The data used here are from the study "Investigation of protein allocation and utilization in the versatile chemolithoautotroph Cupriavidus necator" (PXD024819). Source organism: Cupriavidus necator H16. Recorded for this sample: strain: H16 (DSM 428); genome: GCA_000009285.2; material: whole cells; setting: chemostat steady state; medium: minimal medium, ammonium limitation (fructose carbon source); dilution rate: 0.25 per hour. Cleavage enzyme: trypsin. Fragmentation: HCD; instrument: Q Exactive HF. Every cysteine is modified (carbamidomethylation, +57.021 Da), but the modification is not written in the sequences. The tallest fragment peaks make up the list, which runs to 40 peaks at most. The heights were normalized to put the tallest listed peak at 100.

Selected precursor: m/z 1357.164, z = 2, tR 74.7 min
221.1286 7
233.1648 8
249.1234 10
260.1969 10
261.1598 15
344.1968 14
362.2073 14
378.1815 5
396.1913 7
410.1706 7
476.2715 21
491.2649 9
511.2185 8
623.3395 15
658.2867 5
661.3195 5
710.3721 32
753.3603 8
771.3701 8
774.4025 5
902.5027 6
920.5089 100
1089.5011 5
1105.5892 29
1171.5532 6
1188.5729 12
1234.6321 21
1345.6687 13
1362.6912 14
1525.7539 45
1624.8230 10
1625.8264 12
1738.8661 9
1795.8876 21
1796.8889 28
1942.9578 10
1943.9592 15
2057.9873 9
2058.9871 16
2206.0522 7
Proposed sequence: LFTFFDFGNVYQEGQPLSFSELK [almost certain, 99%]
PTMs: none
Source protein: Outer membrane protein assembly factor BamA (bamA, Q0KA24)
Organism: Cupriavidus necator
Observed mass: 2712.313 Da
Order not shown by the fragments: L1-F2, G14-Q15, P16-L17, S20-E21, L22-K23
Fragment assignments: [(920.5089, "y(8)+"), (1525.7539, "y(13)+"), (710.3721, "y(6)+"), (1105.5892, "y(10)+"), (1796.8889, "y(16)+ isotope"), (476.2715, "y(4)+"), (1234.6321, "y(11)+"), (1795.8876, "y(16)+"), (2058.9871, "y(18)+ isotope"), (623.3395, "y(5)+"), (1943.9592, "y(17)+ isotope"), (261.1598, "b(2)+"), (362.2073, "b(3)+"), (1362.6912, "y(12)+"), (344.1968, "b(3)-H2O+"), (1345.6687, "y(12)-NH3+"), (1188.5729, "b(10)+"), (1625.8264, "y(14)+ isotope"), (249.1234, "int. FT"), (1942.9578, "y(17)+"), (1624.8230, "y(14)+"), (260.1969, "y(2)+"), (491.2649, "b(4)-H2O+"), (2057.9873, "y(18)+"), (1738.8661, "y(15)+"), (233.1648, "a(2)+"), (511.2185, "int. TFFD"), (771.3701, "b(6)+"), (753.3603, "b(6)-H2O+"), (410.1706, "int. FFD"), (221.1286, "int. FT-CO"), (396.1913, "int. FTF"), (1171.5532, "b(10)-NH3+"), (902.5027, "y(8)-H2O+"), (1089.5011, "b(9)+"), (661.3195, "int. PLSFSE"), (378.1815, "int. FTF-H2O")]